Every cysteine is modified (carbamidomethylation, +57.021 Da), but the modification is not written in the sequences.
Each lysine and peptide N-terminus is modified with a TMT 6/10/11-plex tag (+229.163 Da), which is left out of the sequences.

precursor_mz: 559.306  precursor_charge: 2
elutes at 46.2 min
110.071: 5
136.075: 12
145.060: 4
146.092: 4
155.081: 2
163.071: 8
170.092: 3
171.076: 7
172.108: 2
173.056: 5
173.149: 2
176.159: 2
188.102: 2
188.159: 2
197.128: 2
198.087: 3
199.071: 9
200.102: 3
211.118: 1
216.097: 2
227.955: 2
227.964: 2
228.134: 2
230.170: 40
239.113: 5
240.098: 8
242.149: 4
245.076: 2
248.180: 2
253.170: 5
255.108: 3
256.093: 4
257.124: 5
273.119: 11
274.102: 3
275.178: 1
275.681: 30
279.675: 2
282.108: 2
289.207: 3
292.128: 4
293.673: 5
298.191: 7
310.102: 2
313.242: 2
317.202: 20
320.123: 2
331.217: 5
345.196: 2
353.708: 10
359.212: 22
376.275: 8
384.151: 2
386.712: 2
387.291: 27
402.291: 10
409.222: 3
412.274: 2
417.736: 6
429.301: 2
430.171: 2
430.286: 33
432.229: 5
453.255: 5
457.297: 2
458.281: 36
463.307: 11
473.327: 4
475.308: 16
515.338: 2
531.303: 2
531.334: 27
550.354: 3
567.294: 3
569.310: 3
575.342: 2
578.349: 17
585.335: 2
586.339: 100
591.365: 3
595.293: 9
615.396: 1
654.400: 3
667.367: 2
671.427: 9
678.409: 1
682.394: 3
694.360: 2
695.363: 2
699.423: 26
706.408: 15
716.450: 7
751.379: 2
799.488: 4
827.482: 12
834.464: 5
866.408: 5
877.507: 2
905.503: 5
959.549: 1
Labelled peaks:
mz,ion
163.07,y2+ +SG
359.21,b1+ +E
458.28,b2+ +V
586.34,b3+ +Q
699.42,b4+ +L
827.48,b5+ +Q
145.06,y2-H2O+
273.12,y3-H2O+
274.10,y3-NH3+
569.31,b3-NH3+
682.39,b4-NH3+
331.22,a1+
430.29,a2+
671.43,a4+
799.49,a5+
230.17,whole tag
Interpretation: EVQLQQSG [98%]
Calculated mass: 1116.5978 Da; Intensity explained: 42%; Bonds covered: 6 of 7; Cleavage: one end was not made by the enzyme; Residues whose order the peaks leave open: S7-G8

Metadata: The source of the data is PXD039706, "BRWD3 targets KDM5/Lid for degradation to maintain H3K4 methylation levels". Species: Drosophila melanogaster. Peptides were produced with trypsin as the protease. MS/MS on Orbitrap Fusion, fragmentation by HCD.